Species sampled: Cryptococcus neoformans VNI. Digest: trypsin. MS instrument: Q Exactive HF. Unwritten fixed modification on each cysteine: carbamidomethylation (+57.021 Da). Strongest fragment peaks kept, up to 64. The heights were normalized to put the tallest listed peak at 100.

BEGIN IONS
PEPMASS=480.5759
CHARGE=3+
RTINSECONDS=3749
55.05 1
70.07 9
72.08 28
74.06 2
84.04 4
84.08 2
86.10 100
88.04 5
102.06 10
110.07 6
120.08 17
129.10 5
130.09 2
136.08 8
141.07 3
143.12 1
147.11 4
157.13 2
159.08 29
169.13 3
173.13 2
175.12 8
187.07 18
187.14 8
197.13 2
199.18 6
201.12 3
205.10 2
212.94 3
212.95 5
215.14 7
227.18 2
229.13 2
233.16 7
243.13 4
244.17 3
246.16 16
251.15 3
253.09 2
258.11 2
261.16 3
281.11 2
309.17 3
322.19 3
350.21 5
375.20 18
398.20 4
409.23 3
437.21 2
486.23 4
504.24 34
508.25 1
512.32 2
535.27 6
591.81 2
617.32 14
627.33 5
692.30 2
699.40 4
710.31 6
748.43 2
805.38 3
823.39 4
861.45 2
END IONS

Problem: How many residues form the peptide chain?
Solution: 13 residues long.

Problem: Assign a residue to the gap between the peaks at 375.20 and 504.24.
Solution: Between the peaks lies a gap of 129.04, matching glutamate (E), for which the residue mass is 129.04.

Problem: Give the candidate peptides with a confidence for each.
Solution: DAALHDSLLEEAR (confident)

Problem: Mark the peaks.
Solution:
m/z 86.10: imm(L/I)
m/z 504.24: y4
m/z 159.08: a2
m/z 187.07: b2
m/z 375.20: y3
m/z 246.16: y2
m/z 617.32: y5
m/z 102.06: imm(E)
m/z 175.12: y1
m/z 215.14: int. LE-CO
m/z 110.07: imm(H)
m/z 710.31: b7
m/z 535.27: y9²⁺
m/z 199.18: int. LL-CO
m/z 88.04: a1
m/z 627.33: y11²⁺
m/z 486.23: y4-H2O
m/z 243.13: int. LE
m/z 823.39: b8
m/z 84.04: imm(E-H2O)
m/z 309.17: y5²⁺
m/z 805.38: b8-H2O
m/z 322.19: int. ALH
m/z 201.12: int. SL
m/z 251.15: int. LH
m/z 258.11: b3
m/z 253.09: int. HD
m/z 591.81: y10²⁺
m/z 437.21: int. ALHD
m/z 692.30: b7-H2O
m/z 227.18: int. LL
m/z 229.13: y2-NH3
m/z 173.13: int. SL-CO
m/z 508.25: b5

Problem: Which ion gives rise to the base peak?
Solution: The annotation at m/z 86.10 is imm(L/I), which stands for the immonium ion of leucine or isoleucine.

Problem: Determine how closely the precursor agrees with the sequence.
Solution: Theory gives m/z 480.5757; the error is then +0.5 ppm.

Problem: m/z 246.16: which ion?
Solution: m/z 246.16 = y2; the last 2 residues (AR), charge 1+.